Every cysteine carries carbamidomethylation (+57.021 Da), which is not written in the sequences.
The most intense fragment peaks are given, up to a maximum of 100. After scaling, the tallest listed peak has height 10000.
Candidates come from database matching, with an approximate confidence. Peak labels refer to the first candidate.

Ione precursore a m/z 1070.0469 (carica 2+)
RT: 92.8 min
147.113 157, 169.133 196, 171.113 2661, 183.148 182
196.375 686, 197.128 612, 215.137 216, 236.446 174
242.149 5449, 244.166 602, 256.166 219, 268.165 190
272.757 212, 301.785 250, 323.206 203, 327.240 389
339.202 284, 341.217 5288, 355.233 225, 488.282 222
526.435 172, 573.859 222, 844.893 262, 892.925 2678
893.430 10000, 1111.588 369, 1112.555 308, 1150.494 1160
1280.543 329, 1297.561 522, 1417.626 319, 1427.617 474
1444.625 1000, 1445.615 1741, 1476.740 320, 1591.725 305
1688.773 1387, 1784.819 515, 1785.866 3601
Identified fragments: 147.11 [y_1 +K], 244.17 [y_2 +P], 341.22 [y_3 +P], 488.28 [y_4 +F], 1111.59 [y_9], 1784.82 [y_15], 892.93 [y_15²⁺], 171.11 [b_2 +VA], 242.15 [b_3 +A], 355.23 [b_4 +L], 323.21 [y_3-H2O], 327.24 [a_4], 256.17 [int(AAL)]
Assignment: VAALPPDSNYFSLEFFPPK
Estimated probability: 90%
Formula: C104H147N21O28
Error: +3.2 ppm
Matched intensity: 43%
Bond coverage: 8 of 18
Taxon: Sordaria macrospora

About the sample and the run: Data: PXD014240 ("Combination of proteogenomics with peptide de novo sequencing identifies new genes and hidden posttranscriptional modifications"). The sample material stems from Sordaria macrospora. Recorded for this sample: strain: R19027 (wild type); genotype: wild type; genome: PRJNA391581; material: mycelium; time: 7 days; medium: BMM liquid medium; method: trypsin digestion, pH 8. Proteins were cut into peptides with trypsin.